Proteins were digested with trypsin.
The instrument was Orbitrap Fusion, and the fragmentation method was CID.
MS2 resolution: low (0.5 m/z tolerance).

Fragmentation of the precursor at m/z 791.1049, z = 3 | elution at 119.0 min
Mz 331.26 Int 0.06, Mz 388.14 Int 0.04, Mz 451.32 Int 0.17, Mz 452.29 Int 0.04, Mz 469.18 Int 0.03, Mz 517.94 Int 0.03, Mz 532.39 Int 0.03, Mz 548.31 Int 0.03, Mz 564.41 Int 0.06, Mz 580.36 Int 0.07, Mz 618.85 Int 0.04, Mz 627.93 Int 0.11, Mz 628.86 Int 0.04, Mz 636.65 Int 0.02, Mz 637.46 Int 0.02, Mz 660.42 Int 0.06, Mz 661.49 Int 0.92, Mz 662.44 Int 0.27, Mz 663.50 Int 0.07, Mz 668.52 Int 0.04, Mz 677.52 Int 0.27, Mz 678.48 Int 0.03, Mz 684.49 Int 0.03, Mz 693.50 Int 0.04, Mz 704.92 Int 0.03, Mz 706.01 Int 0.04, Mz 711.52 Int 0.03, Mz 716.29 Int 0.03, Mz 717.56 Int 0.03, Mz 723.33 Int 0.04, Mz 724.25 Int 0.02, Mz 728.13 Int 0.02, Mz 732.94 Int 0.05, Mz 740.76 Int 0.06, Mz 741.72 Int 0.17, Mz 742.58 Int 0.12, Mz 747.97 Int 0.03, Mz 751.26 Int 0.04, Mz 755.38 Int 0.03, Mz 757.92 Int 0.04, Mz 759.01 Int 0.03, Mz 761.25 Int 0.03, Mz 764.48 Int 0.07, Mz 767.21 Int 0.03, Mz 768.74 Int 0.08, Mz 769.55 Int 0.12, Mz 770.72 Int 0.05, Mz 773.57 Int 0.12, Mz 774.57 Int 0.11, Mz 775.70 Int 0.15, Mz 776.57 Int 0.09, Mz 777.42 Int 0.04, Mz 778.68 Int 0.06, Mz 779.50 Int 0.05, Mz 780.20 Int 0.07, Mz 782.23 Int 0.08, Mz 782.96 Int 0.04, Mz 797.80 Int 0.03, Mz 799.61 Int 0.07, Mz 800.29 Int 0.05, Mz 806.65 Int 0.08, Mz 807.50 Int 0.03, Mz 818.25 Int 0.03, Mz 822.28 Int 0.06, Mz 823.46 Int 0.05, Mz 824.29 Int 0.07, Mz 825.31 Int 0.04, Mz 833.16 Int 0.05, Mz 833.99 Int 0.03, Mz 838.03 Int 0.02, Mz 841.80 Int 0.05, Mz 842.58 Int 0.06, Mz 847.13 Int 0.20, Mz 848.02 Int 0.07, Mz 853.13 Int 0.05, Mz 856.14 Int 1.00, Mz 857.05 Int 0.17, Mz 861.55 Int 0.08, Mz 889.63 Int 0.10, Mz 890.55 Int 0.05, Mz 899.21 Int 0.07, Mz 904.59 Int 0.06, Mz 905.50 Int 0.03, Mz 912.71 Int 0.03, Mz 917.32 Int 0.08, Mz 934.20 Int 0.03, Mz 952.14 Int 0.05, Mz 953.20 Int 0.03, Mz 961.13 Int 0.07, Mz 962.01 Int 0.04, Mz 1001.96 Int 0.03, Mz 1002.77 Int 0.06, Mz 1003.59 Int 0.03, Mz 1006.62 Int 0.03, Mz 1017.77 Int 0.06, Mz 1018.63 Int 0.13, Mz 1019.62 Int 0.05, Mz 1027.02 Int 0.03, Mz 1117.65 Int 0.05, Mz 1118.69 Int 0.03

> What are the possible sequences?
SDEEDFVK(+304.21)VEDLPLK(+304.21), probability 0.99

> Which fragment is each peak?
mz,ion
856.14,b_12++
661.49,y_3
662.44,y_3 M+1
677.52,b_9++
847.13,b_12-H2O++
741.72,b_10++
451.32,y_1
775.70,y_8++
1018.63,y_6
627.93,b_8++
774.57,y_4
889.63,y_5
822.28,b_7
564.41,y_2
1019.62,y_6 M+1
1117.65,y_7
890.55,y_5 M+1
723.33,b_6
452.29,y_1 M+1
1118.69,y_7 M+1

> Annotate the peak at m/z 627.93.
For m/z 627.93, the assignment is b_8++: the first 8 residues (SDEEDFVK), charge 2+.

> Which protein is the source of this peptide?
Pericentriolar material 1 protein (PCM1, Q15154), residues 1958 to 1972.

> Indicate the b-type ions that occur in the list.
b6, b7, b8, b9, b10 and b12.